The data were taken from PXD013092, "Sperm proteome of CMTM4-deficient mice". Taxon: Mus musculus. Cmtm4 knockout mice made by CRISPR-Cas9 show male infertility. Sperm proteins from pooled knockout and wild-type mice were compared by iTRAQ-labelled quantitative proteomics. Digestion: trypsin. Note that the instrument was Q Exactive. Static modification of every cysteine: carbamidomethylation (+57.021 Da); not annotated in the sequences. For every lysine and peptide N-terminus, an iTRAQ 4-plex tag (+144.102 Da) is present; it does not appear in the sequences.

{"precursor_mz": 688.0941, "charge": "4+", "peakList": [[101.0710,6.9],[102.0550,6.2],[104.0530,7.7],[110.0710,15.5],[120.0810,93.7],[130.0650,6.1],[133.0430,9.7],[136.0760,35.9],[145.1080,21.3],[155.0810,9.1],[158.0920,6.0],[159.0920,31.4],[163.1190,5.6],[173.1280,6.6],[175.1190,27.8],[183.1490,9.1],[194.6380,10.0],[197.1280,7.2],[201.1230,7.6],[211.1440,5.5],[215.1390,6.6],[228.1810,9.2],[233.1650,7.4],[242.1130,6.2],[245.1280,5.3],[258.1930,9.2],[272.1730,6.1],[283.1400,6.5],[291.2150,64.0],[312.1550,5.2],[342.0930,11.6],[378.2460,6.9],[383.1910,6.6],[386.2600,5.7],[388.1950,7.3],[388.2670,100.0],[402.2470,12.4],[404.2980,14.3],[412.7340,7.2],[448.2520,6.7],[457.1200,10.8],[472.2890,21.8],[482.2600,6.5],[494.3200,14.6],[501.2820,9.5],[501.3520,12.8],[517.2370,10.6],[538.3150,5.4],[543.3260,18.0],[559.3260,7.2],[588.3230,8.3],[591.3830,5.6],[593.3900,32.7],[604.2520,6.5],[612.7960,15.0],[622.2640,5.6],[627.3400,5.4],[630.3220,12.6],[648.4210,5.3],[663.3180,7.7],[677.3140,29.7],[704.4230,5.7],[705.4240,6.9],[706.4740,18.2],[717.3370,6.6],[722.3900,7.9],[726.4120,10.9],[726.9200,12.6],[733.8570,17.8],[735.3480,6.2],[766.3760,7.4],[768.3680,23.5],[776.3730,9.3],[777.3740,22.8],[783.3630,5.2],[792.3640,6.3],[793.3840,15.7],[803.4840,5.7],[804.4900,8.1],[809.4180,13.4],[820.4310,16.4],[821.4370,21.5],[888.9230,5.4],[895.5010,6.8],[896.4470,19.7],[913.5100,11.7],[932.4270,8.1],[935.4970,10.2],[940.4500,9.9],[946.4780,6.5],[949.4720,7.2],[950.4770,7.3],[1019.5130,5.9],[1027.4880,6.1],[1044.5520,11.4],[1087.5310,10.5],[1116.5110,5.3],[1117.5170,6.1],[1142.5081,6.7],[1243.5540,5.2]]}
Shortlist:
1. DQELYFFHELSPGSCFFLPK (confidence 0.99)
Calculated monoisotopic mass: 2748.3501 Da
Share of listed intensity explained: 49%
Taxon: Mus musculus
Observed mass: 2748.347 Da
Stretches of unproven order: D1-Q2, P12-F16
Peak annotations: Imm-Q = 101.07 | Imm-E = 102.06 | Imm-H = 110.07 | Imm-F = 120.08 | Imm-C(cam) = 133.04 | Imm-Y = 136.08 | whole tag = 145.11 | PG internal = 155.08 | LS-CO internal = 173.13 | LP-CO internal = 183.15 | y2^2 = 194.64 | LS internal = 201.12 | LP internal = 211.14 | SPG internal = 242.11 | y1 = 291.22 | b2 = 388.20 | y2 = 388.27 | y3 = 501.35 | b3 = 517.24 | b8^2 = 612.80 | b4 = 630.32 | y4 = 648.42 | b9^2 = 677.31 | b10^2 = 733.86 | b11-H2O^2 = 768.37 | b11^2 = 777.37 | b5 = 793.38 | b14-H2O^2 = 888.92 | y14-H2O^2 = 896.45 | b6 = 940.45 | b7 = 1087.53